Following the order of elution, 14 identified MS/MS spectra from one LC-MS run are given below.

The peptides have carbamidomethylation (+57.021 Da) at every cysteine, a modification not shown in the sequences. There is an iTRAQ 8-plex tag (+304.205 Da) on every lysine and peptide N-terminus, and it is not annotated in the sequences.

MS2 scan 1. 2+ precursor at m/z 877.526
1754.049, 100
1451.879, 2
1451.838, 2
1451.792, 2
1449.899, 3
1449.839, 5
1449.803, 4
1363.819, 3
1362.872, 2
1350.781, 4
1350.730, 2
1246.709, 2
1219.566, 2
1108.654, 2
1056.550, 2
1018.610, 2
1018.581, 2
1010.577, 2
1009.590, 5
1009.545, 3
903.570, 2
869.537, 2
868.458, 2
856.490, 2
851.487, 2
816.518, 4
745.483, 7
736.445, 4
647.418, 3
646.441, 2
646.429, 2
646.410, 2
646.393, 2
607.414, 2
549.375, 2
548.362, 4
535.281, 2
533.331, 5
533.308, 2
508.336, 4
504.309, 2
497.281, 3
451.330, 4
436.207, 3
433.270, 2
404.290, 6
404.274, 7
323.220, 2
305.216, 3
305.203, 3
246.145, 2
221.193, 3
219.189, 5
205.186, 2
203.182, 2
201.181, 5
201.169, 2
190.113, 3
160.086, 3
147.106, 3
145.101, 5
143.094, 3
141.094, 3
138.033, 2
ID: VELVASDEVGK 0.90
Peaks accounted for: 305.216 cleaved tag; 404.274 b1; 508.336 y2; 533.331 b2; 607.414 y3; 646.410 b3; 736.445 y4; 745.483 b4; 816.518 b5; 851.487 y5; 1009.545 y7; 1018.581 b7; 1350.730 y10

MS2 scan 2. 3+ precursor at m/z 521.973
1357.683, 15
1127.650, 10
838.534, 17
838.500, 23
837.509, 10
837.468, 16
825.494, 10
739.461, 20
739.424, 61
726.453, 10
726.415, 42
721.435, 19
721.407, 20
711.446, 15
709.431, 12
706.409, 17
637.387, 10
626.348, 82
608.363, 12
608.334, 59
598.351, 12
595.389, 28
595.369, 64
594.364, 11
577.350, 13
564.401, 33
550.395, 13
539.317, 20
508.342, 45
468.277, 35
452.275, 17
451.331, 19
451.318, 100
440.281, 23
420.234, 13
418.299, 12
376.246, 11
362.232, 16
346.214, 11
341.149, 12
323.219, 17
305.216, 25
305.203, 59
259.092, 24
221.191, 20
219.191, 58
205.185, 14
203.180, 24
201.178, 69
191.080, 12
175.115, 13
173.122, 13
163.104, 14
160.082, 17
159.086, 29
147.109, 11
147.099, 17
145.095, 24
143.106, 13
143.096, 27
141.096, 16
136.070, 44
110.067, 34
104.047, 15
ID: YASLVMSGK 0.99
Peaks accounted for: 305.216 cleaved tag; 440.281 a1; 451.318 y1; 468.277 b1; 508.342 y2; 539.317 b2; 595.369 y3; 598.351 a3; 608.334 b3-H2O; 626.348 b3; 726.415 y4; 739.424 b4; 825.494 y5; 838.500 b5

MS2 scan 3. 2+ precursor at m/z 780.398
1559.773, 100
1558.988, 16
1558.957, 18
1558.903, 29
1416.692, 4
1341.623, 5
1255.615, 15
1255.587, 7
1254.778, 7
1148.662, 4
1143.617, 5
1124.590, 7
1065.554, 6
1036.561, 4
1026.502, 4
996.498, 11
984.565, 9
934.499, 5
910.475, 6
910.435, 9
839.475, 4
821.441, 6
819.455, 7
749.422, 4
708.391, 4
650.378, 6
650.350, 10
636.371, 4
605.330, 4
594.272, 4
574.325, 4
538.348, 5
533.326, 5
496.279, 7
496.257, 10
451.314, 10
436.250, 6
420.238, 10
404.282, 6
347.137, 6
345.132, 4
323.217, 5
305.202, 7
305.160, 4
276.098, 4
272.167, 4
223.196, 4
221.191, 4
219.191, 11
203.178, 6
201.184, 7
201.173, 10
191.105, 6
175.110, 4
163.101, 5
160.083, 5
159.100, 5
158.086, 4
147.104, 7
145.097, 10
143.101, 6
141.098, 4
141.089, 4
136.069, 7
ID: MVDVAEDSSFR 0.90
Peaks accounted for: 305.160 y2-NH3; 436.250 b1; 496.257 y4; 650.350 b3; 749.422 b4; 910.435 y8; 1559.773 parent

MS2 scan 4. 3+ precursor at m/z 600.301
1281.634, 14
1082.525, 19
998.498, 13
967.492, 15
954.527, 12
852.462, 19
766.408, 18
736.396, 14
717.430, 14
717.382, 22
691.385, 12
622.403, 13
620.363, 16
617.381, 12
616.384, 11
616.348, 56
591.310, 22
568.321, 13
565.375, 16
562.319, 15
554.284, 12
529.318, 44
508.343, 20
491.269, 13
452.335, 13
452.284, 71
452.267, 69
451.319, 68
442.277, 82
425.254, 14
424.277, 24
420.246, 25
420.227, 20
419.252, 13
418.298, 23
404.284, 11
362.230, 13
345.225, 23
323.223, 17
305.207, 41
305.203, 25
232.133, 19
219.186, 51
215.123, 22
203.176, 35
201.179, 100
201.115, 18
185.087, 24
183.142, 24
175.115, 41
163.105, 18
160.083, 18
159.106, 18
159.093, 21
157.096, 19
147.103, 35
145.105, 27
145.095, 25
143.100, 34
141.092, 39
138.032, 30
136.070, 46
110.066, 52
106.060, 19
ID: FLGDDDDTSSPIGR 0.99
Protein match: TauD/TfdA-like domain-containing protein (Ahy_B08g094427, A0A444Y8Y6); Species: Arachis hypogaea
Peaks accounted for: 345.225 y3; 425.254 y4-NH3; 442.277 y4; 452.284 b1; 529.318 y5; 565.375 b2; 616.348 y6; 622.403 b3; 717.382 y7; 852.462 b5; 967.492 b6

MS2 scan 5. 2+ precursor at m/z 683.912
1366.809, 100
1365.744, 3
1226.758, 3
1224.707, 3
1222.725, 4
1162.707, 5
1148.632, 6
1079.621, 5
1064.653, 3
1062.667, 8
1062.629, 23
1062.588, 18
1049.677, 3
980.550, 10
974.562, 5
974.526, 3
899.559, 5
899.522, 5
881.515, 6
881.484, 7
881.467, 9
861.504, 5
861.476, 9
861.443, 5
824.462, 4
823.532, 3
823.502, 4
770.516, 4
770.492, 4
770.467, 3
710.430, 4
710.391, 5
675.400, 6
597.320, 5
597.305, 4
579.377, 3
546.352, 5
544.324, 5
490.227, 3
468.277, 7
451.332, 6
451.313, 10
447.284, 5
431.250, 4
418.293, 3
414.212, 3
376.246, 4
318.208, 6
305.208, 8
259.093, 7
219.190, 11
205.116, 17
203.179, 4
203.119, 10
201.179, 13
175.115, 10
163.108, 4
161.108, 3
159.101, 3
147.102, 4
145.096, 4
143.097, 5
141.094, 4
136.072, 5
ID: YELLLQQR 0.90
Peaks accounted for: 414.212 y3-NH3; 468.277 b1; 544.324 y4; 597.320 b2; 675.400 parent-NH3^2; 710.391 b3; 770.492 y6; 823.502 b4; 881.515 y7-H2O; 899.522 y7; 1366.809 parent

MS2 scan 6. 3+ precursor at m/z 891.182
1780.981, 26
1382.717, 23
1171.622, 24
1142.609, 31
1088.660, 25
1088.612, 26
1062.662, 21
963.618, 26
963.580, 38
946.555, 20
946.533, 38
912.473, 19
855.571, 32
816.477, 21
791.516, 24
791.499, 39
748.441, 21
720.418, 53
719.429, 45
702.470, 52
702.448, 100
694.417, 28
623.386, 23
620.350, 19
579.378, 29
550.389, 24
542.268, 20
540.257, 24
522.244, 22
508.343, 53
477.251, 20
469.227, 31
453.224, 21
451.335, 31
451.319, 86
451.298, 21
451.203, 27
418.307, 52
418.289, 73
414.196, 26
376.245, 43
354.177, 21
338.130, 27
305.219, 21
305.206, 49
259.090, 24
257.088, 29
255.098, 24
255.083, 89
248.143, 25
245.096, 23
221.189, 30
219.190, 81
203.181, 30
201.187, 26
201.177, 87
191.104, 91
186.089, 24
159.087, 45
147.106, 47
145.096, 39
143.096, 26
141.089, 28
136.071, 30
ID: AVLNPM[Oxidation]AAM[Oxidation]FGGIVGQEVVK 0.90
Peaks accounted for: 451.319 y1; 550.389 y2; 702.448 b4; 946.533 b6; 946.555 y6-NH3; 963.580 y6; 1088.612 b8; 1382.717 b10

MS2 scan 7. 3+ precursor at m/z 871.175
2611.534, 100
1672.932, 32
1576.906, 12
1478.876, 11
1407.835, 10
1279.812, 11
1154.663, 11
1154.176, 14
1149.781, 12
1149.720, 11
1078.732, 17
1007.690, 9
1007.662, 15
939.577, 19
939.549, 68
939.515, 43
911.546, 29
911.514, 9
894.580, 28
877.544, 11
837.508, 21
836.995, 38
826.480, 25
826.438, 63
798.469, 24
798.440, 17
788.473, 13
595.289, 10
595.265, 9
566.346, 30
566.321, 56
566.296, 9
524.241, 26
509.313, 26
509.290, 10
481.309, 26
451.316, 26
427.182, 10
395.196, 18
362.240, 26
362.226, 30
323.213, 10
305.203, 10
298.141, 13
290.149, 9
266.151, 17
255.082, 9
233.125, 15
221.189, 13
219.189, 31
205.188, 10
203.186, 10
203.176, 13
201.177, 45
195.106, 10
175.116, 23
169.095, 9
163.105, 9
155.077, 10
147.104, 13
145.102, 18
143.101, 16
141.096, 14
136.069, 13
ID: GFGPYLPPAEEAAISSLKR 0.99
Peaks accounted for: 175.116 y1; 266.151 internal PPA; 298.141 internal PAE; 362.240 b1; 395.196 internal PPAE; 427.182 internal PAEE; 481.309 a2; 524.241 internal PPAEE; 566.321 b3; 826.438 b5; 836.995 y13^2; 877.544 y5-NH3; 894.580 y5; 939.515 b6; 1007.662 y6; 1149.720 y8; 1407.835 y10; 1478.876 y11; 1672.932 y13

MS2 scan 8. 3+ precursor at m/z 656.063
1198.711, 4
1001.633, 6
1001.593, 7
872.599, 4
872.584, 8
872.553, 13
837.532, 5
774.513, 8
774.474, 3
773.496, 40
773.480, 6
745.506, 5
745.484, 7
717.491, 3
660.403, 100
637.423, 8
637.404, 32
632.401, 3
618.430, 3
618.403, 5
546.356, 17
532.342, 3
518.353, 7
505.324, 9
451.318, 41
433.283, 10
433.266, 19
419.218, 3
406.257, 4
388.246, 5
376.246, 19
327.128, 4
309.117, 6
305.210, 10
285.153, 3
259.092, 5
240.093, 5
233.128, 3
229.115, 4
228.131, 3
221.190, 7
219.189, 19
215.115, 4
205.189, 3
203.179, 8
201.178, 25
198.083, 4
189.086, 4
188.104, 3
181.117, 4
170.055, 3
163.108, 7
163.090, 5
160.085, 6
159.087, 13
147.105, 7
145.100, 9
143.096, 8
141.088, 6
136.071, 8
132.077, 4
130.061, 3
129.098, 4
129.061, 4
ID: AGLNIVEQSLWK 0.99
Peaks accounted for: 285.153 internal GLN; 376.246 b1; 433.266 b2; 451.318 y1; 518.353 a3; 546.356 b3; 632.401 a4; 637.404 y2; 660.403 b4; 745.484 a5; 773.480 b5; 872.553 b6; 1001.593 b7

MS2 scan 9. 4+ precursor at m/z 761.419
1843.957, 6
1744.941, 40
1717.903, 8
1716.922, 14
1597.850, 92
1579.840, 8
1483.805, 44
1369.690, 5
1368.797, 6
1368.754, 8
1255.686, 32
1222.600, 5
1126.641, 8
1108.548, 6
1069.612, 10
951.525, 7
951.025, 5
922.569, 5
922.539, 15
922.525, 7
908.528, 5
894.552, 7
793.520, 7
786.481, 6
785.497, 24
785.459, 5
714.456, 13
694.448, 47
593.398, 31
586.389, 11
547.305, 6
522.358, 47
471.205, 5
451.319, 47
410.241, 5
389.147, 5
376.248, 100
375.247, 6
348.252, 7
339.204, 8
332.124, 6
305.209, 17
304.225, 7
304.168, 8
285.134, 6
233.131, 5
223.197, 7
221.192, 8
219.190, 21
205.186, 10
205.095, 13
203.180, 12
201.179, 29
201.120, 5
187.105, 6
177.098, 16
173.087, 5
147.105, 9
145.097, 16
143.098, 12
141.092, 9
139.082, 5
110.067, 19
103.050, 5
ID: APIQAHFGELDNFVGFSDVTAAK 0.99
Protein match: Dienelactone hydrolase domain-containing protein (Ahy_B03g067178, A0A445A5Z7); Species: Arachis hypogaea
Peaks accounted for: 304.168 internal FVG; 339.204 y4-NH3^2; 348.252 a1; 376.248 b1; 410.241 internal PIQA; 451.319 y1; 471.205 internal HFGE; 522.358 y2; 547.305 internal PIQAH; 586.389 b3; 593.398 y3; 694.448 y4; 714.456 b4; 785.497 b5; 793.520 y5; 894.552 a6; 908.528 y6; 922.539 b6; 1069.612 b7; 1126.641 b8; 1255.686 b9; 1368.754 b10; 1483.805 b11; 1579.840 b12-H2O; 1597.850 b12; 1716.922 a13; 1744.941 b13; 1843.957 b14

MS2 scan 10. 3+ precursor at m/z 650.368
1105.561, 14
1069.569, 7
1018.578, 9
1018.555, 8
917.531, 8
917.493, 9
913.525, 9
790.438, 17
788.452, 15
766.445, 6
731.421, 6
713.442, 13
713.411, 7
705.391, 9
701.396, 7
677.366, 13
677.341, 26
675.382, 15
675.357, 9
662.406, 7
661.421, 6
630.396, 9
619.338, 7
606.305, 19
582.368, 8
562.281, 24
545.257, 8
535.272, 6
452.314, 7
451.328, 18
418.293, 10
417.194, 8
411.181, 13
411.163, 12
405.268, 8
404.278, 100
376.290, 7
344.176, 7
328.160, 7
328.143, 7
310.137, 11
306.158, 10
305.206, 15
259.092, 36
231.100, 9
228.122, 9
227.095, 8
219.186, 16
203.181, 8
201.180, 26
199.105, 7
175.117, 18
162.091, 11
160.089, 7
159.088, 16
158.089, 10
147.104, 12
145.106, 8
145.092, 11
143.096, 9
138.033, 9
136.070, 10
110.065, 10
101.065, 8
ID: VPETLSTEILQQMR 0.99
Peaks accounted for: 175.117 y1; 306.158 y2; 376.290 a1; 404.278 b1; 417.194 y3-NH3; 545.257 y4-NH3; 562.281 y4; 675.357 y5; 713.411 b4-H2O; 731.421 b4; 788.452 y6; 913.525 b6-H2O; 917.493 y7; 1018.555 y8; 1105.561 y9

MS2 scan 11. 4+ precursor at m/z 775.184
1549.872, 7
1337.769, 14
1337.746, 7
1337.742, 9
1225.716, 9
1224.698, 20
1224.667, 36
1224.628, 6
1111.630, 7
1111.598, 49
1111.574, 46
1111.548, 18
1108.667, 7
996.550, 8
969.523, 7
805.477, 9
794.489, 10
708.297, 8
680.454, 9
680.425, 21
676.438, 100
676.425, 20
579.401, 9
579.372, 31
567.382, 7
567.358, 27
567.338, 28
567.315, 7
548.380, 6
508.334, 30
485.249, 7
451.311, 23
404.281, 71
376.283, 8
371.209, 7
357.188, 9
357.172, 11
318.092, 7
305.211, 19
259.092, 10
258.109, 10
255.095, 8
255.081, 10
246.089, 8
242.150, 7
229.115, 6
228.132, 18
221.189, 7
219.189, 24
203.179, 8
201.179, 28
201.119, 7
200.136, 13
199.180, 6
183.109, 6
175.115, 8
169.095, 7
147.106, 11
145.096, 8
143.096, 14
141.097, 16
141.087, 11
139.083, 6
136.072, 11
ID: VYLNSDDLLLNLQEMNLEPAGK 0.99
Peaks accounted for: 136.072 Imm-Y; 305.211 cleaved tag; 318.092 internal SDD; 357.172 internal NLE; 376.283 a1; 404.281 b1; 451.311 y1; 508.334 y2; 567.338 b2; 579.372 y3; 676.425 y4; 680.425 b3; 805.477 y5; 1111.548 b7; 1224.628 b8; 1337.742 b9

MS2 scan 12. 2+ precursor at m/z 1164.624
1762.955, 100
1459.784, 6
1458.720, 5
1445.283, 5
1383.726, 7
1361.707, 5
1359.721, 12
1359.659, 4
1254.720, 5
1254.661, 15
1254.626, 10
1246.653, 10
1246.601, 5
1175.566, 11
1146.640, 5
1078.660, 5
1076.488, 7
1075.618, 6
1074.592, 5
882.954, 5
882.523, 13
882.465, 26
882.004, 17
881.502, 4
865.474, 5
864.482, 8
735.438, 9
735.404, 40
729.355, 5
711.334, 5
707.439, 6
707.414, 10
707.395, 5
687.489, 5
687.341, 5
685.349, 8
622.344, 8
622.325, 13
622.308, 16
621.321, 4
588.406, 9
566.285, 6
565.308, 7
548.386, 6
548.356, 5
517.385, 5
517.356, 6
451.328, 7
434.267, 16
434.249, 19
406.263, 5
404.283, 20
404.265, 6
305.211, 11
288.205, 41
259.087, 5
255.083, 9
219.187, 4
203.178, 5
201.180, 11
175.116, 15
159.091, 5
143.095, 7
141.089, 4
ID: EMGLPLEPYEWYLDLR 0.99
Peaks accounted for: 159.091 Imm-W; 175.116 y1; 288.205 y2; 406.263 a1; 434.249 b1; 565.308 b2; 622.325 b3; 707.414 a4; 729.355 internal PLEPYE; 735.404 b4; 865.474 y6; 882.465 y14^2; 1074.592 b7; 1254.626 y9

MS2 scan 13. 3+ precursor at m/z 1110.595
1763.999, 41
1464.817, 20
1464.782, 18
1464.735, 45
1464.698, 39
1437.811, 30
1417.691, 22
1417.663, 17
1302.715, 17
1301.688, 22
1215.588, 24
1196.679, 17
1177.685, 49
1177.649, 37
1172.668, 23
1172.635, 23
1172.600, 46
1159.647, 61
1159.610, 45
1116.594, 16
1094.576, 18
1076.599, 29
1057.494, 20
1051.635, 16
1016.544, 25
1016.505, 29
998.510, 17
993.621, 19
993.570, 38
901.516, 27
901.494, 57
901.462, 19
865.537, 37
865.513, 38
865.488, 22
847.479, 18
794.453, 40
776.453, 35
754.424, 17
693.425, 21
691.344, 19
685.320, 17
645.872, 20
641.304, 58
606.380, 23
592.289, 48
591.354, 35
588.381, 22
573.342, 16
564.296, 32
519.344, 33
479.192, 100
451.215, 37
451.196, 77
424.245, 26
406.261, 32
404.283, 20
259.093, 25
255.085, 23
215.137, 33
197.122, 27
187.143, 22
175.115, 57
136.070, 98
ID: TLSSTAQTTIEIDSLYEGVDFYTTITR 0.90
Protein match: Heat shock cognate 70 kDa protein (Ahy_A04g017192, A0A445DA84); Species: Arachis hypogaea
Peaks accounted for: 406.261 b1; 519.344 b2; 573.342 y5-H2O; 591.354 y5; 606.380 b3; 754.424 y6; 776.453 b5-H2O; 794.453 b5; 847.479 b6-H2O; 865.488 b6; 901.462 y7; 993.570 b7; 998.510 y8-H2O; 1016.505 y8; 1076.599 b8-H2O; 1172.600 y10; 1177.649 b9-H2O; 1464.698 y12

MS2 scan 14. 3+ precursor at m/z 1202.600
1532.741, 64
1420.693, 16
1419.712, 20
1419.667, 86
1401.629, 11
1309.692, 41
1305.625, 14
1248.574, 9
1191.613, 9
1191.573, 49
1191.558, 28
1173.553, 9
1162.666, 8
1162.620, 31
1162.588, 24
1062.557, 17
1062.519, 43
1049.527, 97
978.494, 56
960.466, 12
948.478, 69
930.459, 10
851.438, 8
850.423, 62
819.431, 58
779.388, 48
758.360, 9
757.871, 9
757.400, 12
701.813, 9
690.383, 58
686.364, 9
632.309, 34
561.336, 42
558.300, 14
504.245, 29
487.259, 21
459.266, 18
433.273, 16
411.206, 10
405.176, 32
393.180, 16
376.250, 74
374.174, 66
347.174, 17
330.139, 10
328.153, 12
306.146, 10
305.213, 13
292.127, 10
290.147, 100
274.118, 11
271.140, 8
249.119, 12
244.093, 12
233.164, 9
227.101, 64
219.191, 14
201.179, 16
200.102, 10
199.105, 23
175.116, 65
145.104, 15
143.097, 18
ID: AGQEQENEGGNIFSGFTPEFLAQAFQVDDR 0.90
Peaks accounted for: 175.116 y1; 244.093 internal EGG; 271.140 internal AQA; 290.147 y2; 305.213 cleaved tag; 306.146 internal GFT; 328.153 internal TPE; 347.174 internal QAF; 374.174 internal PEF; 376.250 b1; 393.180 internal SGFT; 405.176 y3; 433.273 b2; 487.259 internal PEFL; 504.245 y4; 561.336 b3; 632.309 y5; 690.383 b4; 779.388 y6; 850.423 y7; 930.459 b6-NH3; 960.466 y8-H2O; 1049.527 y9; 1162.588 y10; 1173.553 b8-NH3; 1401.629 b11-NH3; 1420.693 y12-H2O

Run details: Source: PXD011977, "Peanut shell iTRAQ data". Material from Arachis hypogaea was analysed. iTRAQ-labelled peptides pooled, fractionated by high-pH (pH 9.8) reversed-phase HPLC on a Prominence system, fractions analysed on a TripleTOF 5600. Recorded for this sample: run type: fraction series; material: shell; extract: high-pH reversed-phase peptide fraction; itraq channels: mixed treatment conditions. Proteolysis was carried out with trypsin. The instrument was TripleTOF 5600.